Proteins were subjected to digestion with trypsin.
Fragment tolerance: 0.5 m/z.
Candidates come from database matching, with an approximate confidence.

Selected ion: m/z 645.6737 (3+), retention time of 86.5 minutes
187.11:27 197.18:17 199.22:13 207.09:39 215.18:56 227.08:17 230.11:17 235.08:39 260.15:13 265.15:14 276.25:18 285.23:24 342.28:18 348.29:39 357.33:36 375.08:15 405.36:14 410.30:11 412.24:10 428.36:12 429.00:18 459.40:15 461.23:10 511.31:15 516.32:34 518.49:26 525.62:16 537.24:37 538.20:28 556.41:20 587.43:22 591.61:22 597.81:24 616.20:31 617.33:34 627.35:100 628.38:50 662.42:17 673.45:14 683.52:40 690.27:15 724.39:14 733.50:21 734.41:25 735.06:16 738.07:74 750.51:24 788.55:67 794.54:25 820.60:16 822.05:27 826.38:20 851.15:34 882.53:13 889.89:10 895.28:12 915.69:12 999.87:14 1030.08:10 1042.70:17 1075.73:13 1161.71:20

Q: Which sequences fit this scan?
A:
#1 YAIIGADLRDLSELEEK: 0.99

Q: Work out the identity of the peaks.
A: 207.09 is a2; 235.08 is b2; 276.25 is y2; 348.29 is b3; 405.36 is y3; 461.23 is b4; 518.49 is y4 or b5; 591.61 is y16+++; 616.20 is y10++; 734.41 is y6; 738.07 is y13++; 794.54 is y14++; 851.15 is y15++; 895.28 is b16++

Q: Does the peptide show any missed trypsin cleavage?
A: n = 1; after R9.